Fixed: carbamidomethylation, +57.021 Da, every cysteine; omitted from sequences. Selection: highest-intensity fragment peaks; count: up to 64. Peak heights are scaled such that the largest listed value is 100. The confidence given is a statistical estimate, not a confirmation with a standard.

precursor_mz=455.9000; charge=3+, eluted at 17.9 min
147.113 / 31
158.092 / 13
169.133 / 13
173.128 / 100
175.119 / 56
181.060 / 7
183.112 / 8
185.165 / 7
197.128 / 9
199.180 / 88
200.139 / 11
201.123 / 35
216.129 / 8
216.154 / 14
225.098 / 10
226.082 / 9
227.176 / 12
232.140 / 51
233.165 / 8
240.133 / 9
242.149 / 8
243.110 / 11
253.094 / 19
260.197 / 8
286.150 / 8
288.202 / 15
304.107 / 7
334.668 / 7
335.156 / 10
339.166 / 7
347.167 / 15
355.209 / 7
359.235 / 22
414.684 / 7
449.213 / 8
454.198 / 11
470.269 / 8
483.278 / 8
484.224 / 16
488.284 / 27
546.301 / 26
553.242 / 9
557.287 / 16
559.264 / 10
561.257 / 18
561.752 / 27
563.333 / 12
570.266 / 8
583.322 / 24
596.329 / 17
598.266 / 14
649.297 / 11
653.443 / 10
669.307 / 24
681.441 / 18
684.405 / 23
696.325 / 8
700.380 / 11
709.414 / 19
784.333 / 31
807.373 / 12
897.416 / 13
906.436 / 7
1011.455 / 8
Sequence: LIQNLDANHDGR 99%
Mods: none | Elemental formula: C56H92N20O20 | Theoretical neutral mass: 1364.6797 Da | Precursor mass error: -1.1 ppm | Share of listed intensity explained: 38% | Residues the ladder does not order: none
Labelled peaks: 158.092 (y1-NH3+), 175.119 (y1+), 199.180 (a2+), 227.176 (b2+), 232.140 (y2+), 335.156 (y6++), 347.167 (y3+), 449.213 (y8++), 484.224 (y4+), 559.264 (b10-NH3++), 561.257 (y10-H2O++), 561.752 (y10-NH3++), 570.266 (y10++), 598.266 (y5+), 669.307 (y6+), 784.333 (y7+), 897.416 (y8+), 1011.455 (y9+)

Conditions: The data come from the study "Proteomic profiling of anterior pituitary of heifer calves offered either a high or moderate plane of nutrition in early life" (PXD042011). Origin (species): Bos taurus. The sample: material: anterior pituitary; time: 21 weeks of age. Proteins were cut into peptides with trypsin. Instrument = Q Exactive HF; fragmentation = HCD.